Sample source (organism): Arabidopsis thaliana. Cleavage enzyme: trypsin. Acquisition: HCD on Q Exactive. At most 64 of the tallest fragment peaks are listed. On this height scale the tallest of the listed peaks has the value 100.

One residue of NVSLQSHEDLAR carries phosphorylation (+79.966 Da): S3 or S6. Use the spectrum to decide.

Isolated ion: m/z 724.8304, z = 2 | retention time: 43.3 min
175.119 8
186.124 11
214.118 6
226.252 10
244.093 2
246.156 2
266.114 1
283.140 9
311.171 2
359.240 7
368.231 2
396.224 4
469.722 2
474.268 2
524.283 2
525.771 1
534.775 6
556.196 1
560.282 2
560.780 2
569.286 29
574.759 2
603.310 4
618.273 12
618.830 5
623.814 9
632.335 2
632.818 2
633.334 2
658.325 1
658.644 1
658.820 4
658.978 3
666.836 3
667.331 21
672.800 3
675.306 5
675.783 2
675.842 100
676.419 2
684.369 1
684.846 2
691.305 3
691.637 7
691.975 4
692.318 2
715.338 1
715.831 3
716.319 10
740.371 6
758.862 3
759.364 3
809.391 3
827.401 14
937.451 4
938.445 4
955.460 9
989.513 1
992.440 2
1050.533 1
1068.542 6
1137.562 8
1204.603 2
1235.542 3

The location is S3: NVS(+79.97)LQSHEDLAR. The ions y7 at 827.401, y8 at 955.460 and y9 at 1068.542 fit S3 and not S6.

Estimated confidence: 0.99
Fragment ions: 175.119 = y1 | 186.124 = a2 | 214.118 = b2 | 246.156 = y2 | 283.140 = b3-H3PO4 | 359.240 = y3 | 396.224 = b4-H3PO4 | 469.722 = y8-NH3++ | 474.268 = y4 | 524.283 = b5-H3PO4 | 525.771 = y9-H2O++ | 534.775 = y9++ | 569.286 = y10-H3PO4++ | 603.310 = y5 | 618.273 = y10++ | 675.842 = parent-H3PO4++ | 715.831 = parent-H2O++ | 716.319 = parent-NH3++ | 740.371 = y6 | 809.391 = y7-H2O | 827.401 = y7 | 937.451 = y8-H2O | 955.460 = y8 | 992.440 = b9-H3PO4 | 1050.533 = y9-H2O | 1068.542 = y9 | 1137.562 = y10-H3PO4 | 1235.542 = y10